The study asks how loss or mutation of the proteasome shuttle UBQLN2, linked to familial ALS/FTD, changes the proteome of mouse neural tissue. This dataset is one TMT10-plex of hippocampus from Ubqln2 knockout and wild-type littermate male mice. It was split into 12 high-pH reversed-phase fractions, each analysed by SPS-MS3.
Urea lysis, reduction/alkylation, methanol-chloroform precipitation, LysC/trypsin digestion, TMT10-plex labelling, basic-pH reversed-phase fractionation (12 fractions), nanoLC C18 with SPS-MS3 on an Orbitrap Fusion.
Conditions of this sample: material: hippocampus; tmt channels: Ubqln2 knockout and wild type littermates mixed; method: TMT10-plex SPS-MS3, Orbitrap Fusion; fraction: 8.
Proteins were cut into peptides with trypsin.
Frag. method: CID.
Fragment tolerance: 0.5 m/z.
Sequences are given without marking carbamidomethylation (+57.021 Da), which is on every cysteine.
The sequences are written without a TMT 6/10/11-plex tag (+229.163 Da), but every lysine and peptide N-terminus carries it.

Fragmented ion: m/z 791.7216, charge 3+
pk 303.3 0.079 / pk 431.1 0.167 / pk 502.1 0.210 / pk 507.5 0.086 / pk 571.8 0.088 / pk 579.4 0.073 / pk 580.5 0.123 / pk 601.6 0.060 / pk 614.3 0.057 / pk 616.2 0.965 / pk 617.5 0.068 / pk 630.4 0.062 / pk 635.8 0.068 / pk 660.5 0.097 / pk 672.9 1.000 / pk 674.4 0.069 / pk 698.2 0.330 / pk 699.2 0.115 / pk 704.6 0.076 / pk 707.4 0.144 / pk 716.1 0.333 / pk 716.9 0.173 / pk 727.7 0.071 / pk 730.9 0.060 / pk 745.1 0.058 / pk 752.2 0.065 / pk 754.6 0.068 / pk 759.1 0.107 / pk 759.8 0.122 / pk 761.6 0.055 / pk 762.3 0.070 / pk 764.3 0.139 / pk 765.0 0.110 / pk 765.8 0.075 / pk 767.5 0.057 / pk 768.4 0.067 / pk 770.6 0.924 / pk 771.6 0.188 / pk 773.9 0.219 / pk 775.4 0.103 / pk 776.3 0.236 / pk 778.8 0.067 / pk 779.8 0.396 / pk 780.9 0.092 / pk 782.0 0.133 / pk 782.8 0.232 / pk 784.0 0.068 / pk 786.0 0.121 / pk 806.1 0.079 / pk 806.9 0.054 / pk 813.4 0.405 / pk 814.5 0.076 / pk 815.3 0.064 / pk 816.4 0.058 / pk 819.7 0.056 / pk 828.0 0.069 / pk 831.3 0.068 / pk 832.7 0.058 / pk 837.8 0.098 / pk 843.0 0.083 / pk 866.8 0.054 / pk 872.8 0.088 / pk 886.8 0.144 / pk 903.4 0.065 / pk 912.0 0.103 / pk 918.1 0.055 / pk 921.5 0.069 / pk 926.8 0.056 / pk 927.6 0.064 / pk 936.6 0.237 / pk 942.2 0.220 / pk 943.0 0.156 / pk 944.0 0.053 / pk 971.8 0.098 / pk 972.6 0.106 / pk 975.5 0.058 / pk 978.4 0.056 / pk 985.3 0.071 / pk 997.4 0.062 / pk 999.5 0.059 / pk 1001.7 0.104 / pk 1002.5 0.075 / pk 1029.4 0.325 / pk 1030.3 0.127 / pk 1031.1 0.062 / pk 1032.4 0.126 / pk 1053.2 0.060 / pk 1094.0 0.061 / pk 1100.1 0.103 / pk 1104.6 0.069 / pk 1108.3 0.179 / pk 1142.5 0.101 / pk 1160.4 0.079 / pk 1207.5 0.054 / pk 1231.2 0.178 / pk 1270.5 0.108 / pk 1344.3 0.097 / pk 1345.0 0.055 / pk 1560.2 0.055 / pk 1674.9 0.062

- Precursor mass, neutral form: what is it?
  The neutral mass is 2372.143 Da, from (m/z − 1.00728) × 3.

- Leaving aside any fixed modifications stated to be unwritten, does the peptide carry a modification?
  No, none.

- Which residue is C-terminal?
  Arginine, symbol R.

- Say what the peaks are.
  431.1 y3, 502.1 y4, 698.2 y6, 813.4 y7, 942.2 y8, 1029.4 y9, 1142.5 y10, 571.8 y10(2+), 764.3 y13(2+), 759.1 b5, 1032.4 b7, 1160.4 b8, 1231.2 b9, 616.2 b9(2+), 672.9 b10(2+), 716.1 b11(2+), 886.8 b14(2+), 936.6 b15(2+), 971.8 b16(2+), 1100.1 b18(2+), 707.4 b11-H2O(2+), 786.0 p-H2O(3+), 699.2 y6 M+1, 814.5 y7 M+1, 943.0 y8 M+1, 1030.3 y9 M+1

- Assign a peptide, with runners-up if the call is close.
  LGDEDSWQALSEDPVAQQR (prob. 99%)

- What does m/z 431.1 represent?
  The peak at m/z 431.1 is y3: the last 3 residues (QQR), charge 1+.

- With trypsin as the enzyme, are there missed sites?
  Zero.